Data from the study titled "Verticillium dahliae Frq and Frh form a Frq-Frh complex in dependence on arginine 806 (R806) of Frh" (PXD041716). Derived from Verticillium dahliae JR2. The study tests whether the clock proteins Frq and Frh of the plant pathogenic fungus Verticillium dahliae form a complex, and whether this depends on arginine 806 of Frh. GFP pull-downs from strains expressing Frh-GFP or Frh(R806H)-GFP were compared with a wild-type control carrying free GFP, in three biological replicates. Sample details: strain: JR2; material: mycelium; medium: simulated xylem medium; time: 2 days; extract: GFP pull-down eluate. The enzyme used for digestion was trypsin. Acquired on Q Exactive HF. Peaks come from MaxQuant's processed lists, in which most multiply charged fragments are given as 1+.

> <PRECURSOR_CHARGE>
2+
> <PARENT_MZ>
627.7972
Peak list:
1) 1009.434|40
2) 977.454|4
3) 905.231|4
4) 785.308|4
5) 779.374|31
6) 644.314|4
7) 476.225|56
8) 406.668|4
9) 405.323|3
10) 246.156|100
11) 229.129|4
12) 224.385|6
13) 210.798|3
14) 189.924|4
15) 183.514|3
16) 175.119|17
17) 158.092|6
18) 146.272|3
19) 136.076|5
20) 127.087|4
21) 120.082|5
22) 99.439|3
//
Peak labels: y1 (175.119); y2 (246.156); y7 (779.374); b3 (476.225); b5 (644.314); b8 (1009.434); y1-NH3 (158.092); y2-NH3 (229.129); immonium F (120.082); immonium Y (136.076)
Rank 1: [Carbamidomethyl]-RFDPAYSDAR
Match confidence: very low, 30%
Neutral mass: 1253.580 Da